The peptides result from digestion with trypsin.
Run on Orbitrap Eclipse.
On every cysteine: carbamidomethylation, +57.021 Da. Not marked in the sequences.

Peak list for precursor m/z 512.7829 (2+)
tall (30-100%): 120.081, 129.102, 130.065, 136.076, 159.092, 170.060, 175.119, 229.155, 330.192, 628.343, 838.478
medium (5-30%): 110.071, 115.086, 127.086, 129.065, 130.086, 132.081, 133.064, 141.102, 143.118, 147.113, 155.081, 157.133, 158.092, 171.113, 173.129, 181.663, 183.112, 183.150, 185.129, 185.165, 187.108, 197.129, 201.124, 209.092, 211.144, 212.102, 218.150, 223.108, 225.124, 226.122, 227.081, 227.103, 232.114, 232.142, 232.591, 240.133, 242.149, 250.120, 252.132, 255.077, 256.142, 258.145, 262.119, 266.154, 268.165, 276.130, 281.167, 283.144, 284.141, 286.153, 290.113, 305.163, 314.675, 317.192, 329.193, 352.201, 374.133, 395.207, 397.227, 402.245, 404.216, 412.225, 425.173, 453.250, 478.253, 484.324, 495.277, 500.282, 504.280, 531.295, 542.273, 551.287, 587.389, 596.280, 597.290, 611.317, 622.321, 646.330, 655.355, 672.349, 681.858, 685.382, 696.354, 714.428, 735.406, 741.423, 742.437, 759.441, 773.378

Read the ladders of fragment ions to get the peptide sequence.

The precursor ion at m/z 512.7829 carries charge 2+, so its neutral mass is 1023.551 Da.

Beginning at water plus a proton (19.018), read the y ions from the C-terminus:
y1 175.119: +156.101 = R
y? 402.245: +227.126 = a mass that would fit A + R, or L/I + N, or Q + V
y? 531.295: +129.050 = E
y? 628.343: +97.048 = P
y? 741.423: +113.080 = L/I
y? 838.478: +97.055 = P
Delta mass, final y ion to intact peptide (MH+): 186.08 = W

The b series goes from the N-terminus, and its starting value is a proton (1.007):
b2 284.141: +283.134 = a mass that would fit P + W
b3 397.227: +113.086 = L/I

Partial sequence: WPLPE<gap 227.126>R. L stands for leucine or isoleucine, which have the same mass.

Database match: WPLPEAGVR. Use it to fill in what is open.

- AGV: calculated 227.127, observed 227.126
The peptide's calculated mass is 1023.550 Da.

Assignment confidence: very high, 99%
Peak labels:
175.119	y1
402.245	y4
531.295	y5
628.343	y6
314.675	y6++
741.423	y7
838.478	y8
284.141	b2
397.227	b3
158.092	y1-NH3
611.317	y6-NH3
256.142	a2
159.092	Imm-W